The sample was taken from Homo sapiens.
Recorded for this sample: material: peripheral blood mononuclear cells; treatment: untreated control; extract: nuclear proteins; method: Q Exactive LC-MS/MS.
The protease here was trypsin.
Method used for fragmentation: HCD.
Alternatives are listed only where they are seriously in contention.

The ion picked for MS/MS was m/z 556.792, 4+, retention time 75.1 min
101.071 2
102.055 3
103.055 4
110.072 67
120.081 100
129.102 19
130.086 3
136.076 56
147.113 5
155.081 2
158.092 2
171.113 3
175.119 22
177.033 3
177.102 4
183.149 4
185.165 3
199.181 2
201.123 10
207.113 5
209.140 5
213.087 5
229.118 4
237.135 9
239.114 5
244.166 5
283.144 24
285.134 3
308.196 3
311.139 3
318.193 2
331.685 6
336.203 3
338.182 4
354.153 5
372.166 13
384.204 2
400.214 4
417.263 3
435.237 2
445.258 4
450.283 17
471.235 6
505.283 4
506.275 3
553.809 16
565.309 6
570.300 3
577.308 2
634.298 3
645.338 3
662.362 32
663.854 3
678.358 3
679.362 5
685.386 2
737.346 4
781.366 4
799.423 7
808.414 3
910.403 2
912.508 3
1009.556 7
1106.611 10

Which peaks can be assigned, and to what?
175.12 y1 +R; 450.28 y3 +FK; 565.31 y4 +D; 662.36 y5 +P; 331.69 y5++; 799.42 y6 +H; 400.21 y6++; 912.51 y7 +L; 1009.56 y8 +P; 505.28 y8++; 1106.61 y9 +P; 553.81 y9++; 311.14 b2 +FY; 781.37 b6; 158.09 y1-NH3; 645.34 y5-NH3; 663.85 y11-H2O++; 283.14 a2; 209.14 internal-HV-CO; 213.09 internal-PD; 237.14 internal-HV; 239.11 internal-HT; 285.13 internal-FH; 308.20 internal-PPL; 336.20 internal-HVV; 338.18 internal-VHT; 372.17 internal-SFH; 384.20 internal-FHV; 435.24 internal-VHTP; 445.26 internal-PPLH; 471.24 internal-SFHV; 110.07 imm H; 120.08 imm F; 136.08 imm Y

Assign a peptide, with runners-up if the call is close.
FYSFHVVHTPPLHPDFKR
Confidence: 0.99